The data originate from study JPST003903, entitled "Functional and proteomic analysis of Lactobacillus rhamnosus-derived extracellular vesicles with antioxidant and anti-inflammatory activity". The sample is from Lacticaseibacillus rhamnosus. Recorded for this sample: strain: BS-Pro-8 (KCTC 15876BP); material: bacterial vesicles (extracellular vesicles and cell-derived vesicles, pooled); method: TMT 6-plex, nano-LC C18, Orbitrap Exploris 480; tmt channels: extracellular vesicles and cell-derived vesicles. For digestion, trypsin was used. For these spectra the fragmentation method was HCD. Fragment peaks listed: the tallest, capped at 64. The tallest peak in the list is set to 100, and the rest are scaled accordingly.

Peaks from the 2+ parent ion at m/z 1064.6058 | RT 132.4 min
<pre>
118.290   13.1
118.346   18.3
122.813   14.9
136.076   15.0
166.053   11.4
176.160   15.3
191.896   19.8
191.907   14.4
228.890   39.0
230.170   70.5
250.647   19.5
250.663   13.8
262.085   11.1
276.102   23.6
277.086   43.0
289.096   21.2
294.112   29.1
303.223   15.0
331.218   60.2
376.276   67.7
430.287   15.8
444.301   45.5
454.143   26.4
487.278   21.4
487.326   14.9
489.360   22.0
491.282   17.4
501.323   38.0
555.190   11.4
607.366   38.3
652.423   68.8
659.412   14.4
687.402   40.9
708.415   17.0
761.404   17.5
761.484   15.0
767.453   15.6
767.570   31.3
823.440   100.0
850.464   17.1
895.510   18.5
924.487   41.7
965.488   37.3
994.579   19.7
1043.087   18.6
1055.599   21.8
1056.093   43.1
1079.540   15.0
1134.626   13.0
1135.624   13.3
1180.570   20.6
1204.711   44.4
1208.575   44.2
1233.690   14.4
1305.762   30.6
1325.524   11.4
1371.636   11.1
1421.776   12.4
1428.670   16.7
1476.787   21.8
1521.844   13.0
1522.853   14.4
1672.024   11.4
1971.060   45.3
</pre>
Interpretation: [+229.1629]-TLYTDTPIVQDYIK[+229.1629]
How sure: 60%
Runners-up: [+229.1629]-TLYTDTPIVQDYLK[+229.1629] (40%)
These differ only by I and L, which have the same mass.
Precursor neutral mass: 2127.197 Da
What each peak is for the first candidate: 136.076 Imm-Y | 230.170 tag ion | 303.223 a1 | 331.218 b1 | 376.276 y1 | 444.301 b2 | 489.360 y2 | 607.366 b3 | 652.423 y3 | 708.415 b4 | 767.453 y4 | 823.440 b5 | 895.510 y5 | 924.487 b6 | 994.579 y6 | 1055.599 parent-H2O^2 | 1056.093 parent-NH3^2 | 1134.626 b8 | 1135.624 b8 M+1 | 1204.711 y8 | 1233.690 b9 | 1305.762 y9 | 1476.787 b11 | 1521.844 y11 | 1522.853 y11 M+1